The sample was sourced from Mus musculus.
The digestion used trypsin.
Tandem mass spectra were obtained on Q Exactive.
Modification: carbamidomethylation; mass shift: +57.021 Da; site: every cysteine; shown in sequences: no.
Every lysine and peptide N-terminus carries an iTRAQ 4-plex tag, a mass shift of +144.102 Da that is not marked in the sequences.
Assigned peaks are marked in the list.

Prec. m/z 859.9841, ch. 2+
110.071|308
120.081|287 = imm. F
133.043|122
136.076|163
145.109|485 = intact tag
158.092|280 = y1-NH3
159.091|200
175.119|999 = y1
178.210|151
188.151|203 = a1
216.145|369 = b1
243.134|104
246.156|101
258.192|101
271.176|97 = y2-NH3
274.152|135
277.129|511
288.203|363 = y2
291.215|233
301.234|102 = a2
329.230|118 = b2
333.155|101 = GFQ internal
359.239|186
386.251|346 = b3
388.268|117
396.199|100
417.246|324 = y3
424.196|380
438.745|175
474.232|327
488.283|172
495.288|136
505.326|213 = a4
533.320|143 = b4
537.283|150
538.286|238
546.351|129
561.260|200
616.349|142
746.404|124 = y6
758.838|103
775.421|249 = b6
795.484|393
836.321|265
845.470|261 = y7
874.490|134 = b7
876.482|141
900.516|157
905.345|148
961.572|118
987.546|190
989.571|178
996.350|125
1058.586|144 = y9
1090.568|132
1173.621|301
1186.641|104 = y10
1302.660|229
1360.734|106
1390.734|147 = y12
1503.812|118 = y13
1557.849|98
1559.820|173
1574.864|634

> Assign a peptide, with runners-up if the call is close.
  ALGFQNVVTIDELR - secure

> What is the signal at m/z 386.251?
m/z 386.251: b3, the first 3 residues (ALG), charge 1+.

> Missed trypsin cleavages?
None.

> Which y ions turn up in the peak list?
y1, y2, y3, y6, y7, y9, y10, y12 and y13.

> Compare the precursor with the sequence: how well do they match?
The calculated m/z equals 859.9815; accordingly, the error equals +3.0 ppm.